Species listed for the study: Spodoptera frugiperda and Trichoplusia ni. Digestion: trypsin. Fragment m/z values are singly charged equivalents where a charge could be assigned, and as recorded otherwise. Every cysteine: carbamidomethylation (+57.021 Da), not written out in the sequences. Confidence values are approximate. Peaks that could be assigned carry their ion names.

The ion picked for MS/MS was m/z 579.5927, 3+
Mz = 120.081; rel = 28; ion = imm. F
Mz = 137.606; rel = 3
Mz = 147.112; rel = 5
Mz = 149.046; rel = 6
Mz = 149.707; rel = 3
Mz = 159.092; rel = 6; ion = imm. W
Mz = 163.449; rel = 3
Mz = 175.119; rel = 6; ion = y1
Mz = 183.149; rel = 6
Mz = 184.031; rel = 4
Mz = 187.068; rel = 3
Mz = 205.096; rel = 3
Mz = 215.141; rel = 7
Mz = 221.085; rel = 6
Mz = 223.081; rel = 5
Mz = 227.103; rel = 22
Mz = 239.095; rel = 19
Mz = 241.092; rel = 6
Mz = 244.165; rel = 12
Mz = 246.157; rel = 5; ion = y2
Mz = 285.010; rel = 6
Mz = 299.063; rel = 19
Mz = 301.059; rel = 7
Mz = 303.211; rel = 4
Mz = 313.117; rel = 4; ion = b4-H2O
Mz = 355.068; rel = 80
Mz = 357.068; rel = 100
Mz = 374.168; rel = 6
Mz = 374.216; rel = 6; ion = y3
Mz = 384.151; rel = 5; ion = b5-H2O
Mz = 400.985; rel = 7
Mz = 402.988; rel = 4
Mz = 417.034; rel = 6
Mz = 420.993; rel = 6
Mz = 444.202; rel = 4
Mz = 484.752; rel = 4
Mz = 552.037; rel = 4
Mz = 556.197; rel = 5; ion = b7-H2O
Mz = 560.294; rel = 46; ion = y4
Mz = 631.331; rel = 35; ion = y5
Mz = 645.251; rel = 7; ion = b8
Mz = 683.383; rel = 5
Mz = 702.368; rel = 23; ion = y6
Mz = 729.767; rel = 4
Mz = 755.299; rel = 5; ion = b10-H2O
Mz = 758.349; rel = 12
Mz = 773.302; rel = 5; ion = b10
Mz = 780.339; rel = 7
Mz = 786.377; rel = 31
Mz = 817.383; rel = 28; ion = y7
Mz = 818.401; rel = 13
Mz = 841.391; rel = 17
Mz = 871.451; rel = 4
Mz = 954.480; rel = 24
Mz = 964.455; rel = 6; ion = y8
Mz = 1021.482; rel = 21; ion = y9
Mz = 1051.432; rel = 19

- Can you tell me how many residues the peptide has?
  A total of 18 residues.

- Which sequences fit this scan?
  ESGGAGDAAGFDAAWQAR
How sure: 0.99

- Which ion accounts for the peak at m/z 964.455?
  m/z 964.455 corresponds to y8, i.e. the last 8 residues (FDAAWQAR), charge 1+.

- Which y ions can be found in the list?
  y1, y2, y3, y4, y5, y6, y7, y8 and y9.